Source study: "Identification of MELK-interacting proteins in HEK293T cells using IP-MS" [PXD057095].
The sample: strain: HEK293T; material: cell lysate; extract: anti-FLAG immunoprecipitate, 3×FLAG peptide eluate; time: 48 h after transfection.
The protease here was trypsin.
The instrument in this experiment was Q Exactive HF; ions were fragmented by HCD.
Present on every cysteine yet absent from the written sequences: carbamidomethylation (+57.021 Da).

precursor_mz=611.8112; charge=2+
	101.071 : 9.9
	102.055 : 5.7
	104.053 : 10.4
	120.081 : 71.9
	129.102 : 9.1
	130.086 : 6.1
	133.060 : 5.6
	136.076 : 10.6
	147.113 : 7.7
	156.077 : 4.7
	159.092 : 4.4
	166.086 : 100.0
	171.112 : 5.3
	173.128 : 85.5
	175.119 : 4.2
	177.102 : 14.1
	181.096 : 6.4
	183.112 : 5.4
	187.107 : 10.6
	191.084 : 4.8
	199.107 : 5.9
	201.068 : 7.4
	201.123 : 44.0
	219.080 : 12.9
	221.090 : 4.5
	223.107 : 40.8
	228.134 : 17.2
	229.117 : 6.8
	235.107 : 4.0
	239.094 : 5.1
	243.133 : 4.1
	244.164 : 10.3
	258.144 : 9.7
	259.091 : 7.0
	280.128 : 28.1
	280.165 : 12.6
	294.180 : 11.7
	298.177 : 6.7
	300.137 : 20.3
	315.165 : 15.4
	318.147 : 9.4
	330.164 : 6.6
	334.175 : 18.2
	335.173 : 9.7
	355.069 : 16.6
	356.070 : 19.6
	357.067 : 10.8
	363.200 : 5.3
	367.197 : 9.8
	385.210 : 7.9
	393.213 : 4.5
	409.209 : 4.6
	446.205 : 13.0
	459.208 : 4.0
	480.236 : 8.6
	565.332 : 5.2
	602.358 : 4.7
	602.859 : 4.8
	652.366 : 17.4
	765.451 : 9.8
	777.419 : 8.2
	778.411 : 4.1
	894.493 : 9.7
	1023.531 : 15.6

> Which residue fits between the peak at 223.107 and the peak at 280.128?
Gap 57.021: glycine (G), residue mass 57.021.

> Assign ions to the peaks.
166.09: y1, 120.08: imm. F, 223.11: y2, 280.13: y3, 300.14: b3-18, 228.13: internal LGG, 315.17: internal SVQ, 446.21: b4, 219.08: b2, 280.17: internal PTV-18, 104.05: imm. M, 101.07: imm. Q, 258.14: internal SLG, 318.15: b3, 777.42: y8, 385.21: internal PTVS, 201.07: b2-18, 298.18: internal PTV, 191.08: a2, 393.21: y4

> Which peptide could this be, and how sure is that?
  MSVQPTVSLGGF (prob. 0.99)

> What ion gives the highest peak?
m/z 166.086 is identified as y1, representing the last residue (F), charge 1+.